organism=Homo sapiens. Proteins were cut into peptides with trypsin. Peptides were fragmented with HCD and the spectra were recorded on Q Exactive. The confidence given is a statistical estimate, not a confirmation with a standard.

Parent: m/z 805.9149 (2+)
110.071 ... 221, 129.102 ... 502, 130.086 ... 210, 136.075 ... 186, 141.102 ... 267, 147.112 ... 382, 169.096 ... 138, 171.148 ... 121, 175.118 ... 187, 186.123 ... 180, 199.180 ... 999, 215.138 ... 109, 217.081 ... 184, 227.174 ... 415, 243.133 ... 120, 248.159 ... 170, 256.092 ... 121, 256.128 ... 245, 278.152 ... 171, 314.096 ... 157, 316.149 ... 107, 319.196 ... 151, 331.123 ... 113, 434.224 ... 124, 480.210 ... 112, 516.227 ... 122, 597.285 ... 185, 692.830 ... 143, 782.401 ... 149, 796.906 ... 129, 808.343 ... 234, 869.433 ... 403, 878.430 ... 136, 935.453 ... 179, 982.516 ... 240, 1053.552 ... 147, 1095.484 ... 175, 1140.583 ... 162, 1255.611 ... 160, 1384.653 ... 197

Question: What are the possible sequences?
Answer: LLEDSALSK[+57.0215]YDATK (highly likely, 90%)

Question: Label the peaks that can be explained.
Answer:
y1 147.11
y2 248.16
y3 319.20
y4 434.22
y5 597.29
y6 782.40
y7 869.43
y8 982.52
y9 1053.55
y10 1140.58
y11 1255.61
y12 1384.65
y12++ 692.83
b2 227.17
y1-H2O 129.10
y1-NH3 130.09
a2 199.18
prec-H2O++ 796.91
internal LE-CO 215.14
internal LE 243.13
imm. Y 136.08

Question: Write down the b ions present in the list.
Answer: b2.

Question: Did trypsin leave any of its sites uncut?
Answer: Missed cleavages: none.